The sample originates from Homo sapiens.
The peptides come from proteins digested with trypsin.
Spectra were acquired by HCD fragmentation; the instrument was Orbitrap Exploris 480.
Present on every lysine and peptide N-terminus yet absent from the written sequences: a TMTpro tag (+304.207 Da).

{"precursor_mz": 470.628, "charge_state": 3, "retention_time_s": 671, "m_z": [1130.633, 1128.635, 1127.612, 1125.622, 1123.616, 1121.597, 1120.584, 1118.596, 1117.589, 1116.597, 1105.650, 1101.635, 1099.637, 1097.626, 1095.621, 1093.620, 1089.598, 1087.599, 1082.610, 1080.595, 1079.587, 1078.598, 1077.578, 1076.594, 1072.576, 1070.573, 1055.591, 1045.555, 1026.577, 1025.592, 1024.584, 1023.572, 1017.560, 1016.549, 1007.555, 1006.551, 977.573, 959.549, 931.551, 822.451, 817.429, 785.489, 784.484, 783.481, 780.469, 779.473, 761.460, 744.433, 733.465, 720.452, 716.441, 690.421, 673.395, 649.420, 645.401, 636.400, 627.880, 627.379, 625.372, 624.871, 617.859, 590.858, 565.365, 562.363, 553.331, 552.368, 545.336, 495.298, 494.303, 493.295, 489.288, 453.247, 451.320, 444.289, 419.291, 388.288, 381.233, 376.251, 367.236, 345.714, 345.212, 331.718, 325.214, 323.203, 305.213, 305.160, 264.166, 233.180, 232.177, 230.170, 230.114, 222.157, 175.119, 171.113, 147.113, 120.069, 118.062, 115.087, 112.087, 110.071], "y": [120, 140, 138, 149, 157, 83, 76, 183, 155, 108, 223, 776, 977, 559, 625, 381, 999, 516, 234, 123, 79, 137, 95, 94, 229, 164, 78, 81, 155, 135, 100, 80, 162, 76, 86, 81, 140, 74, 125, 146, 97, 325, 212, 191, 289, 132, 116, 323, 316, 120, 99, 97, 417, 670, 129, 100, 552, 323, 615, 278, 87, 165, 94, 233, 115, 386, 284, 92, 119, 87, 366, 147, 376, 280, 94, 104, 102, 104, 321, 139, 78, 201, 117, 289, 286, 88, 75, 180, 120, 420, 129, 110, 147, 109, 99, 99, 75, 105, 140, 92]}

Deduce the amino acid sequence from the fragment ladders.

From precursor m/z 470.628 and charge 3+, the neutral mass comes to 1408.862 Da.

From a start of water plus a proton (19.018), the y ions read from the C-terminal end:
y1 451.320: +432.302 = K(+304.21)
y2 552.368: +101.048 = T
y3 649.420: +97.052 = P
y4 720.452: +71.032 = A
Spacing between the final y ion and MH+: 689.42 = an unresolved gap

Starting from a proton (1.007), the b series reads from the N-terminus:
b2 562.363: +561.356 = possibly R + T, after taking off the terminal +304.21 (order not shown)
b3 690.421: +128.058 = Q
b4 761.460: +71.039 = A
Remaining mass between the last b ion and MH+ - H2O: 630.40 = an unresolved gap

What the steps support is [561.356]QAPTK; they leave the rest open.

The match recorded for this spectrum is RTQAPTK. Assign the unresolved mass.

[TMTpro]-RT weighs 561.356, for the gap of 561.356.
The whole peptide comes to 1408.865 Da, against 1408.862 measured.

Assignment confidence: 99%
Ions assigned: 112.087: imm. R-NH3 | 305.213: cleaved tag | 325.214: y3²⁺ | 345.714: b3²⁺ | 381.233: b4²⁺ | 451.320: y1 | 545.336: b2-NH3 | 552.368: y2 | 562.363: b2 | 649.420: y3 | 673.395: b3-NH3 | 690.421: b3 | 720.452: y4 | 733.465: a4 | 744.433: b4-NH3 | 761.460: b4 | 931.551: y6-H2O